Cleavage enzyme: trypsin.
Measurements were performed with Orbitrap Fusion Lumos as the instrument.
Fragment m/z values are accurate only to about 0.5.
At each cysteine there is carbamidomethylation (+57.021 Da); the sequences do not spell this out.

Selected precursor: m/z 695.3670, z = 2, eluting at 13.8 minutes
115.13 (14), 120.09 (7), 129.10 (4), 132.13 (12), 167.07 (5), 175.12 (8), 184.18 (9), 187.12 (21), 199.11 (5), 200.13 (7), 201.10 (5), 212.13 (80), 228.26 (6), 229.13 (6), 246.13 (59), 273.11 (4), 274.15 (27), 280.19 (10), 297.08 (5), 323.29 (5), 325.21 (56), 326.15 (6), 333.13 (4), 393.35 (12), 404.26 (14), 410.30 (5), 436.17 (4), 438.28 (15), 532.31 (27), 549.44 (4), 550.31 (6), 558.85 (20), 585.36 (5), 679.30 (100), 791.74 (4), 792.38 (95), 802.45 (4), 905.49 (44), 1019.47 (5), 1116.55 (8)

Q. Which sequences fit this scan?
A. SWPNILFQASAR 99%

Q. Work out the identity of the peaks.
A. 120.09 [F immonium], 175.12 [y1], 228.26 [y2-H2O], 229.13 [y2-NH3], 246.13 [y2 or a2], 274.15 [b2], 333.13 [y3], 404.26 [y4], 532.31 [y5], 558.85 [y10++], 679.30 [y6], 792.38 [y7], 905.49 [y8], 1019.47 [y9]

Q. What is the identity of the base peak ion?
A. m/z: 679.30 | Ion: y6 | Description: the last 6 residues (FQASAR), charge 1+